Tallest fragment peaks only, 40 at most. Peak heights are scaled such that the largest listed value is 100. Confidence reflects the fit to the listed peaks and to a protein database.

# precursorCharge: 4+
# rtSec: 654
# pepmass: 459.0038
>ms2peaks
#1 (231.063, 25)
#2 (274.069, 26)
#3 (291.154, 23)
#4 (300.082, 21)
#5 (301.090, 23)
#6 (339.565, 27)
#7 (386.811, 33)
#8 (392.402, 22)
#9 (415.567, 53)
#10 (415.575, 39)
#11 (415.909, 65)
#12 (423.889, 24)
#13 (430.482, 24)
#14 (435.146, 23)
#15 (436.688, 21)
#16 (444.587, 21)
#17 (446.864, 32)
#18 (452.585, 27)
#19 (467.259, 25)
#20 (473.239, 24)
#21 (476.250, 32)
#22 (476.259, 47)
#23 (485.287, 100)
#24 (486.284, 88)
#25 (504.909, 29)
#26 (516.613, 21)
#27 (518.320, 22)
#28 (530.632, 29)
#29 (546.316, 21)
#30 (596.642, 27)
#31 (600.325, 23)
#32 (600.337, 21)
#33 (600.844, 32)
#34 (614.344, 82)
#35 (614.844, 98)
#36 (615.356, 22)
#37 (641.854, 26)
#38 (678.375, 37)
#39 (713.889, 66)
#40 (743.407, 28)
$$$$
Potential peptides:
- VSRGKTNHPLHQAFLQ: good, 90%
Modifications: none; Monoisotopic mass: 1831.9805 Da; Mass error: +3.0 ppm; Matched intensity: 27%; Cleavages seen: 4 of 15; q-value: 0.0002; Organism: Mus musculus; Measured neutral mass: 1831.986 Da
Fragment ions: 743.407: b7; 614.344: b11^2; 678.375: b12^2; 452.585: b12^3; 713.889: b13^2; 476.259: b13^3; 614.844: b11^2 iso1

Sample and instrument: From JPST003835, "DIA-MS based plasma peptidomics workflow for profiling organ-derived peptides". The biological material was derived from Mus musculus. Sample details: material: liver; extract: endogenous peptide extract. Data were acquired on peptides that had not been treated with a protease. Spectrometer: timsTOF HT.